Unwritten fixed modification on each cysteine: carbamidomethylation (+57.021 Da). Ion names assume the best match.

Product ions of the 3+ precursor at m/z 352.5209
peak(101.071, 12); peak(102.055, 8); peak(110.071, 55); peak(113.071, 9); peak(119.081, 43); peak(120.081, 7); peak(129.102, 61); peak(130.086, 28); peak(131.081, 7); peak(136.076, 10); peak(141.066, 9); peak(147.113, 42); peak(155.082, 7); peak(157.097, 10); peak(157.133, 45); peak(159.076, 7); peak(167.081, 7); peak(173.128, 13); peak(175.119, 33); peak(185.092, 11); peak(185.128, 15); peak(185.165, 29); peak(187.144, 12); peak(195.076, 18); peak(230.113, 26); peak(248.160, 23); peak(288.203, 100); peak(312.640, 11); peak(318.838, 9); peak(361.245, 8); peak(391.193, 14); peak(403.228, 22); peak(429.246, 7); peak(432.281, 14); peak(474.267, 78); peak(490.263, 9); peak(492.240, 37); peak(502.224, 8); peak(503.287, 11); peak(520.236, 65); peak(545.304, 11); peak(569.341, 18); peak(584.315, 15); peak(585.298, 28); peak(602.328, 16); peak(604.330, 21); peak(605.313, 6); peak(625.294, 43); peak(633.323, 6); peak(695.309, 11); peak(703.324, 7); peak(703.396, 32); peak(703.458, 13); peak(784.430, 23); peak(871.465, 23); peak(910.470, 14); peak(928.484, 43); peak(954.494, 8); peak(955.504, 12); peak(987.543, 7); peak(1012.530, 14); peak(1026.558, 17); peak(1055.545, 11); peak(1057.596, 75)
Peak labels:
ion	m/z
immonium Q	101.07
immonium H	110.07
y1-H2O	129.10
y1-NH3	130.09
y1	147.11
a2	157.10
b2-H2O	167.08
b2	185.09
y2	248.16
b6^2	312.64
y3	361.25
y4	432.28
y5	569.34
b7	695.31
y7	784.43
y8	871.47
y9-H2O	910.47
y9	928.48
precursor	1055.55
Sequence: (+26.02)-TGSSQHAITK
Estimated confidence: likely, 75%
Alternative assignments: anything else (long shot, 25%)

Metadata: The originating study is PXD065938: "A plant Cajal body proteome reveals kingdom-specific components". The sample under study is from Nicotiana benthamiana. The sample: material: leaf nuclear fractions and isolated Cajal bodies; extract: fluorescence-activated sorted nuclei and particles, crosslink reversed; method: label-free, Orbitrap Exploris 480, top20 HCD; pooled peak list. The digest was prepared with trypsin. The software merged each recognised isotope cluster into one peak at charge 1.